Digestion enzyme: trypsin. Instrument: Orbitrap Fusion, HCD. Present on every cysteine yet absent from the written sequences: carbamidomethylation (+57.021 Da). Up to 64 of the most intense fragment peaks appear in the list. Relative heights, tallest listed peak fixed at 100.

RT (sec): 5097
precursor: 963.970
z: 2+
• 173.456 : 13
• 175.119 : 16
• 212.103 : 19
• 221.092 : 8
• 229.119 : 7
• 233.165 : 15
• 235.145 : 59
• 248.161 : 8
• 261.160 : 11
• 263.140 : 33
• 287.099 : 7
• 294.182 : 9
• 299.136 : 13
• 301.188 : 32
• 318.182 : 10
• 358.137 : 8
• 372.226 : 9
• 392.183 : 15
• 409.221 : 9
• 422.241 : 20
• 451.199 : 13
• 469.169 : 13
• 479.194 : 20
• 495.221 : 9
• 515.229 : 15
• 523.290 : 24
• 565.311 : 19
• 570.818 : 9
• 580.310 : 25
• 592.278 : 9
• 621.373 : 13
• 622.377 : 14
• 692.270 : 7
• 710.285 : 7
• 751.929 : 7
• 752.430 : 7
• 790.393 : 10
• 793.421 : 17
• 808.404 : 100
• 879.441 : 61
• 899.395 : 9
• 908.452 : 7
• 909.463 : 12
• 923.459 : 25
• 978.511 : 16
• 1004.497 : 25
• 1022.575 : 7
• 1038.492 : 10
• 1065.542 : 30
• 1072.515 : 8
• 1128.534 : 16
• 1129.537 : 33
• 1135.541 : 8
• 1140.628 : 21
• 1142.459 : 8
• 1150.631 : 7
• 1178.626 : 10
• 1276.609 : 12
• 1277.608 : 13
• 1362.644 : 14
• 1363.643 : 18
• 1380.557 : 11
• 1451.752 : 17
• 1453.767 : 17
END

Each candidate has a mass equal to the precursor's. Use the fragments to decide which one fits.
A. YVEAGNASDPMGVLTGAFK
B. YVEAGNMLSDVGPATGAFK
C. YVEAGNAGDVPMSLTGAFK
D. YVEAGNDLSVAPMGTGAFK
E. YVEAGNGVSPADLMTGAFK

Choose D, YVEAGNDLSVAPMGTGAFK.

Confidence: high
Fragment annotation: a2 235.145 | b2 263.140 | internal-GND 287.099 | y2 294.182 | internal-AGND 358.137 | b3 392.183 | y4 422.241 | internal-PMGTGA 515.229 | y5 523.290 | y6 580.310 | y8-H2O 790.393 | y8 808.404 | y9 879.441 | y10 978.511 | y11 1065.542 | y12 1178.626